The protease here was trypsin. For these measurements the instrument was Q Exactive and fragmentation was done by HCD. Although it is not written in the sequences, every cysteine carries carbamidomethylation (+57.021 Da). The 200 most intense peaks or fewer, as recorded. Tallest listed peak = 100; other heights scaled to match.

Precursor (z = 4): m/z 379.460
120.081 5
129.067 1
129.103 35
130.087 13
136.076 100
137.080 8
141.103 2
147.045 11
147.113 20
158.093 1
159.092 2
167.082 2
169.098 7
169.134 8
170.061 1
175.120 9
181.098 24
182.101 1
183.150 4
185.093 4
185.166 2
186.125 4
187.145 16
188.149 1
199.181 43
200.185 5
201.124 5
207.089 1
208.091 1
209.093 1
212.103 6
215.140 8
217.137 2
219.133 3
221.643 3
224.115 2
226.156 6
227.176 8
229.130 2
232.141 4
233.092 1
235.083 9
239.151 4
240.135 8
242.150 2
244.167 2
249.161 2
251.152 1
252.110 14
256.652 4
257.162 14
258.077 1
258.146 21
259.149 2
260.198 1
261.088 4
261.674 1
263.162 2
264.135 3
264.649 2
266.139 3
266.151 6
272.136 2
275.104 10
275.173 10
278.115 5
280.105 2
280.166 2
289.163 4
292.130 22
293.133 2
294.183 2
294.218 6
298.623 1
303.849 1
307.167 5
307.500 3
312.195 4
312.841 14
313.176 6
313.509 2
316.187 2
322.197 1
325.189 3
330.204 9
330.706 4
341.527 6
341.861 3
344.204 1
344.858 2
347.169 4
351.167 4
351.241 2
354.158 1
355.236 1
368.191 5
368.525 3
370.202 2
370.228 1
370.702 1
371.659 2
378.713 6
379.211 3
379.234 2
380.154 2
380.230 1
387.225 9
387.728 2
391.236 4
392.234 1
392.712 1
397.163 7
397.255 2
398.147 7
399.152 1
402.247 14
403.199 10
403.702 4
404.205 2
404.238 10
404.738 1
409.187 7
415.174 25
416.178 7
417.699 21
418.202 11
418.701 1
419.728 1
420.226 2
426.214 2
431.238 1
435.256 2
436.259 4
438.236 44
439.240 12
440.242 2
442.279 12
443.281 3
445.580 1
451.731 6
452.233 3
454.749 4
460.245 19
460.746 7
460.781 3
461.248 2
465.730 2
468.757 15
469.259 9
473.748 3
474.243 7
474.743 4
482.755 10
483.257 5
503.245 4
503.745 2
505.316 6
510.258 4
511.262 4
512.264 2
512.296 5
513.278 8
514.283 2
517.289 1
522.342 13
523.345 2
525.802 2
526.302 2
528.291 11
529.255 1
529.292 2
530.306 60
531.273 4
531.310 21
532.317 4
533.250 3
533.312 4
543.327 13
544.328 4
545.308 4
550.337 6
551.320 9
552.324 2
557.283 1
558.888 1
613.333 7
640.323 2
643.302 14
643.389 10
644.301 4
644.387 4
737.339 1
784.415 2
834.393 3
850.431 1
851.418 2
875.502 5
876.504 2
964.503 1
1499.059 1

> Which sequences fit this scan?
1. YNHPKPNLLYQK (99%)

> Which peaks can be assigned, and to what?
147.11 [y1]; 275.17 [y2]; 438.24 [y3]; 551.32 [y4]; 875.50 [y7]; 278.12 [b2]; 415.17 [b3]; 208.09 [b3^2]; 640.32 [b5]; 851.42 [b7]; 426.21 [b7^2]; 964.50 [b8]; 482.76 [b8^2]; 129.10 [y1-18]; 130.09 [y1-17]; 257.16 [y2-18]; 258.15 [y2-17]; 420.23 [y3-18]; 533.31 [y4-18]; 261.09 [b2-17]; 397.16 [b3-18]; 398.15 [b3-17]; 834.39 [b7-17]; 417.70 [b7-17^2]; 473.75 [b8-18^2]; 474.24 [b8-17^2]; 325.19 [int(PNL)]; 550.34 [int(PKPNL)]; 136.08 [immonium Y]; 137.08 [immonium Y 13C]; 259.15 [y2-17 13C]; 399.15 [b3-17 13C]; 416.18 [b3 13C]; 418.20 [b7-17^2 13C]; 418.70 [b7-17^2 13C2]; 439.24 [y3 13C]; 440.24 [y3 13C2]; 474.74 [b8-17^2 13C]; 483.26 [b8^2 13C]; 552.32 [y4 13C]; 876.50 [y7 13C]

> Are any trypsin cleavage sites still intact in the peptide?
No.

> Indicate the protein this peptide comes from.
G patch domain-containing protein 4 (GPATCH4, Q5T3I0), residues 97 to 108.